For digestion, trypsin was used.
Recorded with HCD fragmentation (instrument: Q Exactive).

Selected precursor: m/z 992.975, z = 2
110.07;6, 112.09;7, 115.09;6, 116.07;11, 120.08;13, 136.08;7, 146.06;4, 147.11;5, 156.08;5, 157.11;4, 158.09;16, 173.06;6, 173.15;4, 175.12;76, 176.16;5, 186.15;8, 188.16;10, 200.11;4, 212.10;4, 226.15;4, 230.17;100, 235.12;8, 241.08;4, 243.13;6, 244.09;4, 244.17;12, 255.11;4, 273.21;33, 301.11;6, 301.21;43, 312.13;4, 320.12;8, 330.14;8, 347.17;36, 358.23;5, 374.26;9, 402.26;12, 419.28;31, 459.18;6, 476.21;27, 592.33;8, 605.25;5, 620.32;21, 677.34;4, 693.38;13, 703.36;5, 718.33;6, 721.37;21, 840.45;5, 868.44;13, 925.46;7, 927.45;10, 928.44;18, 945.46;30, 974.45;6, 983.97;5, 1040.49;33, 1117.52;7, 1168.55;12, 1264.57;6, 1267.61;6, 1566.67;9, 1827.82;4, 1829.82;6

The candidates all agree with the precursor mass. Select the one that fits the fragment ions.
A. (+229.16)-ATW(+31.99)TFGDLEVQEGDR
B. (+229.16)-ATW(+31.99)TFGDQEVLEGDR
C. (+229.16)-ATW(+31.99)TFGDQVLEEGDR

Answer C: (+229.16)-ATW(+31.99)TFGDQVLEEGDR. Matched b and y ions by option: 13 for A, 14 for B and 17 for C.

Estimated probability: 90%
What each peak is:
| m/z | ion |
|---|---|
| 230.17 | whole tag |
| 175.12 | y1 |
| 301.21 | b1 |
| 347.17 | y3 |
| 1040.49 | b7 |
| 273.21 | a1 |
| 945.46 | y8 |
| 476.21 | y4 |
| 620.32 | b3 |
| 721.37 | b4 |
| 928.44 | y8-NH3 |
| 158.09 | y1-NH3 |
| 120.08 | imm. F |
| 693.38 | a4 |
| 868.44 | b5 |
| 402.26 | b2 |
| 1168.55 | b8 |
| 927.45 | y8-H2O |
| 1566.67 | y13-NH3 |
| 374.26 | a2 |
| 592.33 | a3 |
| 320.12 | int. TW(+31.99) |
| 330.14 | y3-NH3 |
| 925.46 | b6 |
| 1117.52 | y10 |
| 112.09 | imm. R-NH3 |
| 1267.61 | b9 |
| 243.13 | int. LE |
| 173.06 | int. GD |
| 718.33 | y6 |
| 301.11 | int. GDQ |
| 459.18 | y4-NH3 |
| 1264.57 | y11 |
| 605.25 | y5 |
| 703.36 | b4-H2O |
| 840.45 | a5 |
| 983.97 | p-H2O++ |
| 157.11 | y1-H2O |
| 244.09 | int. DQ |